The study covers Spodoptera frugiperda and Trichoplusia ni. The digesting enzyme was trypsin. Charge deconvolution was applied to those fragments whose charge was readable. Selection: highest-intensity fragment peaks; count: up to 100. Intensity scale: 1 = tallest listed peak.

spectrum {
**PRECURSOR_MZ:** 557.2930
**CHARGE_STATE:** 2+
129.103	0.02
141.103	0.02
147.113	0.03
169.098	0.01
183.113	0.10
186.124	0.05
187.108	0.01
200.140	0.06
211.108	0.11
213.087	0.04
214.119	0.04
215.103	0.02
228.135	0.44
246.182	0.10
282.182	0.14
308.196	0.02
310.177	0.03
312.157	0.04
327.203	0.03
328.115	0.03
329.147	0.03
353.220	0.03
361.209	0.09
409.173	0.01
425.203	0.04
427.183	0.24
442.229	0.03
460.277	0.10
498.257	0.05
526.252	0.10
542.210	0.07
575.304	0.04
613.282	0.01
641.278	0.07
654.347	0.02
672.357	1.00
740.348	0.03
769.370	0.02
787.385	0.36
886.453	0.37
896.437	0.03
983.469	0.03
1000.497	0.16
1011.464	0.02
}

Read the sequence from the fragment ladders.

Converting the precursor at m/z 557.2930 (2+) to neutral mass gives 1112.571 Da.

y series, reading in from the C-terminus, initial value water plus a proton (19.018):
y1 147.113: +128.095 = K
y2 246.182: +99.069 = V
y3 361.209: +115.027 = D
y4 460.277: +99.068 = V
y5 575.304: +115.027 = D
y6 672.357: +97.053 = P
y7 787.385: +115.028 = D
y8 886.453: +99.068 = V
y9 1000.497: +114.044 = N
The gap from the last y ion to the whole peptide (MH+) is 113.08, which corresponds to L/I

From a start of one proton (1.007), the b ions read from the N-terminal end:
b2 228.135: +227.128 = a gap (could be A + R, or L/I + N, or Q + V, in either order)
b3 327.203: +99.068 = V
b4 442.229: +115.026 = D

The matching peptide is LNVDPDVDVK; 1112.571 Da is its calculated mass. The mass differences alone cannot distinguish L from I.

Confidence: 99%
Explained peaks:
ion	m/z
y1-18	129.103
y1	147.113
int. NV-28	186.124
int. VD-28	187.108
a2	200.140
b2-17	211.108
int. DP	213.087
int. NV	214.119
int. VD	215.103
b2	228.135
y2	246.182
b3-17	310.177
int. VDP	312.157
b3	327.203
int. DPD	328.115
int. NVD	329.147
y3	361.209
b4-17	425.203
int. VDPD	427.183
b4	442.229
y4	460.277
int. PDVDV	526.252
y5	575.304
y6-18	654.347
y6	672.357
y7-18	769.370
y7	787.385
y8	886.453
y9-17	983.469
y9	1000.497